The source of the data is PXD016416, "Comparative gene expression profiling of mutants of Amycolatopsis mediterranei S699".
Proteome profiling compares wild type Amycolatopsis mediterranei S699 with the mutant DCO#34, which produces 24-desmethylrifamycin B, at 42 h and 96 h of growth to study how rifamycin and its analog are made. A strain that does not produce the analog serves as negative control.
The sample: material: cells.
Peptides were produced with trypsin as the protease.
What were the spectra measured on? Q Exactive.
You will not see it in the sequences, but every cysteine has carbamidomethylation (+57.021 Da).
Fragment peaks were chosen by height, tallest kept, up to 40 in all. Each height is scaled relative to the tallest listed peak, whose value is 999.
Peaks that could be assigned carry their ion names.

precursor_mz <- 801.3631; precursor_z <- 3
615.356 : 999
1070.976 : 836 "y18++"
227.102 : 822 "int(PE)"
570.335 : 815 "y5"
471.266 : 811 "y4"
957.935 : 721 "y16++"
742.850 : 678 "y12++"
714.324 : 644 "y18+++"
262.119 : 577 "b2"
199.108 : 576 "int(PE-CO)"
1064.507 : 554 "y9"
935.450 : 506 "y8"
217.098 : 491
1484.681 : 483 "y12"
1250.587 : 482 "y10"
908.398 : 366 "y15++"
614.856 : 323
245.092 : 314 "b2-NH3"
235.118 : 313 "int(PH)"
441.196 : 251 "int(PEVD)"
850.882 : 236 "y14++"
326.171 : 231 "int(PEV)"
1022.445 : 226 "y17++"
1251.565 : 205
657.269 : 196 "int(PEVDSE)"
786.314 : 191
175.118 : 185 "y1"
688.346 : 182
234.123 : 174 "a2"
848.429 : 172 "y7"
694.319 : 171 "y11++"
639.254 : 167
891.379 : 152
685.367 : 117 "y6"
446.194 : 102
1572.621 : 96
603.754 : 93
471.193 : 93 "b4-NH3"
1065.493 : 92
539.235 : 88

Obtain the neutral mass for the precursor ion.
2401.067 Da = 3 × (m/z − 1.00728).

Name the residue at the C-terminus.
The residue is arginine (R).

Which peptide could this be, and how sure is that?
FNPEVDSEPHWESYDVPAQR (confidence 99%)